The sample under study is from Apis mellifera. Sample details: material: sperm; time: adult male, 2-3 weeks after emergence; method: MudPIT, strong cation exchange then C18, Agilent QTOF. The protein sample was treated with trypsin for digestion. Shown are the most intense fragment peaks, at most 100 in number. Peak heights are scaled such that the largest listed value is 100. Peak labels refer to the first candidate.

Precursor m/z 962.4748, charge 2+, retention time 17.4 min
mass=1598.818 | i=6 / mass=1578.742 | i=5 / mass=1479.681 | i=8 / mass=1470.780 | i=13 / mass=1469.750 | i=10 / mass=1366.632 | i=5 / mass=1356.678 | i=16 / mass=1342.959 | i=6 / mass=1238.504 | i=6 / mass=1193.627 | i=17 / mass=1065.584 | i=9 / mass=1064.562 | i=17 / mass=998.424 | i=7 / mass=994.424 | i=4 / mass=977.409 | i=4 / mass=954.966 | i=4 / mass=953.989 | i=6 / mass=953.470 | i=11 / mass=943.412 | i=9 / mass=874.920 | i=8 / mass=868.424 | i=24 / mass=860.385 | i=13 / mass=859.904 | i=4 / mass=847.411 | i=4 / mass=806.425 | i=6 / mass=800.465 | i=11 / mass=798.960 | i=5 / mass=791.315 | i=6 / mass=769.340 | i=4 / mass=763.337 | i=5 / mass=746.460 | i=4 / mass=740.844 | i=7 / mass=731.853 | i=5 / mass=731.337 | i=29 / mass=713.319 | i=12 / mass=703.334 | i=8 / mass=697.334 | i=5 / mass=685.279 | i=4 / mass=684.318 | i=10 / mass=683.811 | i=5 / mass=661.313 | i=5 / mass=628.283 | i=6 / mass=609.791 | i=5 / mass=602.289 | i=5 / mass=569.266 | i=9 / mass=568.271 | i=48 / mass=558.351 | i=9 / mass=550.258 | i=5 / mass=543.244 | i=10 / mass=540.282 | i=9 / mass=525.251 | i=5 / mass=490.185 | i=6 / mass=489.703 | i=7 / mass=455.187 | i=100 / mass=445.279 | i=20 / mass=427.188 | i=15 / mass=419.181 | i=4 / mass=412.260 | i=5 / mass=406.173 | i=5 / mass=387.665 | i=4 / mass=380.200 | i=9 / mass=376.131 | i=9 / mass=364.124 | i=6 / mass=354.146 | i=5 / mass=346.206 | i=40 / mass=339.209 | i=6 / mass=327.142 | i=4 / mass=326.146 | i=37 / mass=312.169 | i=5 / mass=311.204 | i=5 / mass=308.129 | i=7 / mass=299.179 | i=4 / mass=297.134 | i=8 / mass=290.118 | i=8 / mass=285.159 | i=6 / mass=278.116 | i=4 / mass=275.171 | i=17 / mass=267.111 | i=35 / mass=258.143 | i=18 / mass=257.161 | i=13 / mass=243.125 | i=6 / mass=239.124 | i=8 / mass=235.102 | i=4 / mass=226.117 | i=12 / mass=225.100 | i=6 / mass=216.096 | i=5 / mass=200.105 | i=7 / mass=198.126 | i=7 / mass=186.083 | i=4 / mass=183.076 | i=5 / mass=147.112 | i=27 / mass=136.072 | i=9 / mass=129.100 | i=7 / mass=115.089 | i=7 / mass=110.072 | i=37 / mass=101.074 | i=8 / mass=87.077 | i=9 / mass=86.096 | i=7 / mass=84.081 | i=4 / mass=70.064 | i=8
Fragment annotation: 147.112 [y1 +K] | 275.171 [y2 +Q] | 346.206 [y3 +A] | 445.279 [y4 +V] | 558.351 [y5 +L] | 800.465 [y7 +NQ] | 1064.562 [y9 +TY] | 1193.627 [y10 +E] | 1356.678 [y11 +Y] | 1469.750 [y12 +L] | 1598.818 [y13 +E] | 868.424 [y14²⁺ +H] | 326.146 [b3 +TSH] | 455.187 [b4 +E] | 568.271 [b5 +L] | 731.337 [b6 +Y] | 860.385 [b7 +E] | 1238.504 [b10 +TYN] | 1366.632 [b11 +Q] | 683.811 [b11²⁺] | 1479.681 [b12 +L] | 1578.742 [b13 +V] | 129.100 [y1-H2O] | 257.161 [y2-H2O] | 258.143 [y2-NH3] | 859.904 [y14-NH3²⁺] | 308.129 [b3-H2O] | 550.258 [b5-H2O] | 713.319 [b6-H2O] | 943.412 [b8-H2O] | 731.853 [b12-NH3²⁺] | 427.188 [a4] | 540.282 [a5] | 703.334 [a6] | 953.470 [precursor-H2O²⁺] | 953.989 [precursor-NH3²⁺] | 200.105 [internal AQ] | 225.100 [internal SH] | 267.111 [internal HE] | 278.116 [internal YN] | 354.146 [internal SHE] | 406.173 [internal YNQ] | 412.260 [internal QLVA] | 84.081 [imm K-NH3] | 86.096 [imm L/I] | 101.074 [imm Q] | 110.072 [imm H] | 569.266 [b5 iso1]
Best match: TSHELYETYNQLVAQK, very strong
Mods: none; Elemental formula: C85H130N22O29; Calculated mass: 1922.9374 Da; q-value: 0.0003; Protein's organism: Apis mellifera; Order taken from the database: T1-S2, T8-Y9